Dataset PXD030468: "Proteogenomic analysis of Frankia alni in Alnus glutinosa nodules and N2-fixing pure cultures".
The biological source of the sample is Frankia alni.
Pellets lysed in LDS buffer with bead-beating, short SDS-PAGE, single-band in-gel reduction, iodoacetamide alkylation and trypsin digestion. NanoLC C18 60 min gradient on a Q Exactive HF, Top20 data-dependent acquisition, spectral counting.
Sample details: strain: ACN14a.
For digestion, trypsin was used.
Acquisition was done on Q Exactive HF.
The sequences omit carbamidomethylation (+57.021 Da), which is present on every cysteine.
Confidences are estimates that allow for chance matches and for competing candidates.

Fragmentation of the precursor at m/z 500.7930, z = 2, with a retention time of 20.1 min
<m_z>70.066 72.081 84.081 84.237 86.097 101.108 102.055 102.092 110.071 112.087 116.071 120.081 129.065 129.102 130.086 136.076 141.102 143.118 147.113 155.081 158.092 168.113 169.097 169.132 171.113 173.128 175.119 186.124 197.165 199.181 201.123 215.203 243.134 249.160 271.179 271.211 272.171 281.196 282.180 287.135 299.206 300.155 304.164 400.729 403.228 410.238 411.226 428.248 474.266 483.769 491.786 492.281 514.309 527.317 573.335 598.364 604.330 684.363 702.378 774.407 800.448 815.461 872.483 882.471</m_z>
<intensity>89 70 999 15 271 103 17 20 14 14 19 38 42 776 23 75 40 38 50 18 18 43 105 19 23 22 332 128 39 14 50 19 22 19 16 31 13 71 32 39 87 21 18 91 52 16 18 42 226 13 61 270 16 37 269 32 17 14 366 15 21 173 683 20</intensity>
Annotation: 175.119 y1 +R; 304.164 y2 +E; 403.228 y3 +V; 474.266 y4 +A; 573.335 y5 +V; 702.378 y6 +E; 815.461 y7 +I; 872.483 y8 +G; 186.124 b2 +KG; 299.206 b3 +I; 428.248 b4 +E; 527.317 b5 +V; 158.092 y1-NH3; 287.135 y2-NH3; 684.363 y6-H2O; 168.113 b2-H2O; 169.097 b2-NH3; 281.196 b3-H2O; 282.180 b3-NH3; 410.238 b4-H2O; 411.226 b4-NH3; 101.108 a1; 271.211 a3; 491.786 precursor-H2O 2+; 492.281 precursor-NH3 2+; 143.118 int GI-CO; 171.113 int GI; 243.134 int IE; 300.155 int GIE; 72.081 imm V; 84.081 imm K-NH3; 86.097 imm L/I; 102.055 imm E; 112.087 imm R-NH3
Proposed sequence: KGIEVAVER
Certainty: 99%
PTMs: none
Formula: C43H77N13O14
Theoretical neutral mass: 999.5713 Da
Mass error: +0.2 ppm
Bonds covered: 8 of 8
Observed mass: 999.571 Da
Residues whose order the peaks leave open: none